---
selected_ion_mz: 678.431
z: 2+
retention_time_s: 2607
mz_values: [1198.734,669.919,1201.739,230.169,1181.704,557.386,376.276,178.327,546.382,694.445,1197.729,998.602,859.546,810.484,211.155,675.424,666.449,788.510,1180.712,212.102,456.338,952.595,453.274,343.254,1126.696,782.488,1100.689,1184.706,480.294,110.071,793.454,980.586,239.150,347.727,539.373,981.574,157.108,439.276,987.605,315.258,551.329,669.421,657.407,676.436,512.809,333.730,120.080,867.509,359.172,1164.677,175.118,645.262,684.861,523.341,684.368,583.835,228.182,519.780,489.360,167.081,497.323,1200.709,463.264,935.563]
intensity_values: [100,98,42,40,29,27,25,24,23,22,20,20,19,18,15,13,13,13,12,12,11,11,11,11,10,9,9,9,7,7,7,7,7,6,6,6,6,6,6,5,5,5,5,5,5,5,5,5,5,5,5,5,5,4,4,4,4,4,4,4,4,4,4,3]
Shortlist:
  RVLQALEGLK(tmt) (firm)
Molecular formula: C58[13C]4H111N16[15N]O16
Bond coverage: 8 of 9
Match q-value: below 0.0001
Observed mass: 1354.847 Da
Order not shown by the fragments: R1-V2
Identified fragments: 228.182 (a2), 230.169 (cleaved tag), 239.150 (b2-NH3), 376.276 (y1), 480.294 (b4-NH3), 489.360 (y2), 497.323 (b4), 546.382 (y3), 551.329 (b5-NH3), 657.407 (y4-H2O), 669.421 (precursor-H2O++), 669.919 (precursor-NH3++), 675.424 (y4), 782.488 (a7), 788.510 (y5), 793.454 (b7-NH3), 810.484 (b7), 859.546 (y6), 867.509 (b8), 952.595 (a9), 980.586 (b9), 987.605 (y7), 1100.689 (y8)

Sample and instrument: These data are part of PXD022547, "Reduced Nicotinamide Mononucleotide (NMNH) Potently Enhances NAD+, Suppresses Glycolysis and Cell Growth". The biological material was derived from Homo sapiens. Experimental condition: material: cultured cells. Protein digestion was performed with trypsin. The instrument in this experiment was Orbitrap Fusion Lumos; ions were fragmented by HCD.